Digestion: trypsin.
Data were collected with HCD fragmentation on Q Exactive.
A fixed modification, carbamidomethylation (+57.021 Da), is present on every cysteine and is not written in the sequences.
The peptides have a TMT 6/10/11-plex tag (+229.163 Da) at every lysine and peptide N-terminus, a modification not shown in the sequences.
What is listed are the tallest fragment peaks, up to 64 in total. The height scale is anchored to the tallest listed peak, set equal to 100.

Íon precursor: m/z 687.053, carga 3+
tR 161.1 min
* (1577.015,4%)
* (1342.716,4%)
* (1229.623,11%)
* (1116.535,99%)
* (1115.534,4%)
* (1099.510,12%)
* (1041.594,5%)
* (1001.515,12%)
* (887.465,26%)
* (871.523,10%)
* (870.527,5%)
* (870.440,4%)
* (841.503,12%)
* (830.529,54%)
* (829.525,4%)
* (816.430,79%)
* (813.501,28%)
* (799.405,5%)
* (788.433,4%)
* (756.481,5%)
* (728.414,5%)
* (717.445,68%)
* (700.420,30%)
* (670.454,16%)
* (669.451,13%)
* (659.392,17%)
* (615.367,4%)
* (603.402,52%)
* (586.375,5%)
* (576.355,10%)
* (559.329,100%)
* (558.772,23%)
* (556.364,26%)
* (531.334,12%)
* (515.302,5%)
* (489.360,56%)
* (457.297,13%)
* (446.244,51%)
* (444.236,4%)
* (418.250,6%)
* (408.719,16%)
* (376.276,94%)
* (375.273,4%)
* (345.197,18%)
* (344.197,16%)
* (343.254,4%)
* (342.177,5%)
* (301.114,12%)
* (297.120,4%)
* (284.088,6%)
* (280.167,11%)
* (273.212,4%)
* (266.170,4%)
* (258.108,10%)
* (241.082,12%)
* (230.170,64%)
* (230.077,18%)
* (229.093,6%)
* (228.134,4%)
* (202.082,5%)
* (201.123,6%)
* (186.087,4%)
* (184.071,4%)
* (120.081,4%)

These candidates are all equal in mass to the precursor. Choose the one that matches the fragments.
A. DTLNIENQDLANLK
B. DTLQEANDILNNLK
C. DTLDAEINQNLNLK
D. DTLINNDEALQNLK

Answer: B

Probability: 0.99
Peak labels:
- 186.09: AN internal
- 202.08: ND-CO internal
- 228.13: LN internal
- 229.09: NN internal
- 230.08: ND internal
- 230.17: whole tag
- 258.11: QE internal
- 301.11: AND internal
- 342.18: LNN internal
- 345.20: b1
- 376.28: y1
- 418.25: a2
- 446.24: b2
- 489.36: y2
- 531.33: a3
- 559.33: b3
- 586.38: y3-NH3
- 603.40: y3
- 700.42: y4-NH3
- 717.45: y4
- 788.43: a5
- 799.41: b5-NH3
- 813.50: y5-NH3
- 816.43: b5
- 830.53: y5
- 870.44: b6-NH3
- 887.47: b6
- 1001.52: b7
- 1099.51: b8-NH3
- 1116.54: b8
- 1229.62: b9
- 1342.72: b10